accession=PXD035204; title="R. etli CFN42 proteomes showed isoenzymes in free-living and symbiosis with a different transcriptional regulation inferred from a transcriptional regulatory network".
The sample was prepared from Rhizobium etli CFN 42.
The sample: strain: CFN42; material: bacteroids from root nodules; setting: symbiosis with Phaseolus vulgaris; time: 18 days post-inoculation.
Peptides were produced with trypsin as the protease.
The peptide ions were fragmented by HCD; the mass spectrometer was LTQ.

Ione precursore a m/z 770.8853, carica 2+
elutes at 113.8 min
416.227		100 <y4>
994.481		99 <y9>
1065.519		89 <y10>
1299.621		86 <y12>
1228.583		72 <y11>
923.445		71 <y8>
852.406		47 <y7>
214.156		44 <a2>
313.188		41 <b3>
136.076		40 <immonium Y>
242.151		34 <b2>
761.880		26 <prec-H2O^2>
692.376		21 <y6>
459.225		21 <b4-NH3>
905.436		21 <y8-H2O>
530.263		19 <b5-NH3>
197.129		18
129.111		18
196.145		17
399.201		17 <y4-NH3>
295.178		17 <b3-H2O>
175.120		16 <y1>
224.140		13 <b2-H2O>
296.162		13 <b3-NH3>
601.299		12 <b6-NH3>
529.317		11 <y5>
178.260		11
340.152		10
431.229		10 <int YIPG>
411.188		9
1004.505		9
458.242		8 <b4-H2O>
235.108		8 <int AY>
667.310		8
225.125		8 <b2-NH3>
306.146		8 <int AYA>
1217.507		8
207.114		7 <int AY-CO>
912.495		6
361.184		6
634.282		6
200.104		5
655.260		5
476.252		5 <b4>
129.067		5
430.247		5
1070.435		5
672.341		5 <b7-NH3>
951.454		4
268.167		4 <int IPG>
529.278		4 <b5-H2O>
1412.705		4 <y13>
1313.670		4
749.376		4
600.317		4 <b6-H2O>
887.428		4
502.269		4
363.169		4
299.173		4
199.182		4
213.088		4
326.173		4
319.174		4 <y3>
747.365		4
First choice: QLAYAAAC[Carbamidomethyl]YIPGSR
Probability correct: 0.99
Runners-up: none
Mods: carbamidomethylation on C8 | Formula: C68H105N19O20S | Theoretical neutral mass: 1539.7504 Da | Error: +3.7 ppm | Cleavages seen: 12 of 13 | Neutral mass: 1539.756 Da